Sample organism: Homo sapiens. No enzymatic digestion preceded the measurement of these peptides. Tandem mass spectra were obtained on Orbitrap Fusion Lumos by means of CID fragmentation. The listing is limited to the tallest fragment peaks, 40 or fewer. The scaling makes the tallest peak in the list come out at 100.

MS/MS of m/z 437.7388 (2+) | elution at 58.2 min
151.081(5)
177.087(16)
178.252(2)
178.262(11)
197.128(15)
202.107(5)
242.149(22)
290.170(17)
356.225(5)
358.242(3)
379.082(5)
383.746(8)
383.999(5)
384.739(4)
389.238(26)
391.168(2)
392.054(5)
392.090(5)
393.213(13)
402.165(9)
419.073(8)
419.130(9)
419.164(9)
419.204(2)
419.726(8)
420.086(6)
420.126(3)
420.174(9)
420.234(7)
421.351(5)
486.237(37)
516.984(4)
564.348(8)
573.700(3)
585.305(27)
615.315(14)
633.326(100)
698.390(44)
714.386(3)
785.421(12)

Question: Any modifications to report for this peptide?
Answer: The answer is yes: oxidation on M5.

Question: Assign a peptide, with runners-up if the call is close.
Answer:
  AAVPM(ox)VLSA, 99%

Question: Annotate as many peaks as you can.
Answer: y_2 at 177.087, internal-VP at 197.128, b_3 at 242.149, y_3 at 290.170, y_4 at 389.238, b_5 at 486.237, b_6 at 585.305, y_6-H2O at 615.315, y_6 at 633.326, b_7 at 698.390, y_7-H2O at 714.386, b_8 at 785.421

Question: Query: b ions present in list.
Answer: b3, b5, b6, b7 and b8.

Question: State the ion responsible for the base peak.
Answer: The m/z 633.326 peak is y_6, meaning the last 6 residues (PMVLSA), charge 1+.

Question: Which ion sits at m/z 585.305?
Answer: The identity of the m/z 585.305 peak is b_6: the first 6 residues (AAVPMV), charge 1+.